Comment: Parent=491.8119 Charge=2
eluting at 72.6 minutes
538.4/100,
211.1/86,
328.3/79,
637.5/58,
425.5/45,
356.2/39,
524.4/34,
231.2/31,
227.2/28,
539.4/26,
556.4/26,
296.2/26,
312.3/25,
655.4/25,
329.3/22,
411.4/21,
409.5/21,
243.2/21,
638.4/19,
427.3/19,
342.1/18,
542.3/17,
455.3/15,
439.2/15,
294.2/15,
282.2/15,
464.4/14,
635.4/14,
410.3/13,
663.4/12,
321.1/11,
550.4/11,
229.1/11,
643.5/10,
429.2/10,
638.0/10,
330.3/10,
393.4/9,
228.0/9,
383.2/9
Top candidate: ILEVTVPLV (99%)
Modified residues: none | Precursor mass error: -1.8 ppm | Explained intensity: 39% | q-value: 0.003 | Order not shown by the fragments: L8-V9
Annotated peaks:
* 538.4 = b5-H2O
* 328.3 = y3 or a3
* 356.2 = b3
* 231.2 = y2
* 227.2 = b2
* 539.4 = b5-H2O isotope
* 556.4 = b5
* 655.4 = b6
* 427.3 = y4
* 455.3 = b4

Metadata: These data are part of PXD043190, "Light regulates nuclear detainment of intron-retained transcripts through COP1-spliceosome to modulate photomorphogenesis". The sample comes from Arabidopsis thaliana. The proteins had been digested by trypsin. Data were collected with HCD fragmentation on Orbitrap Fusion. Low-resolution MS/MS; allow 0.5 m/z on fragment masses.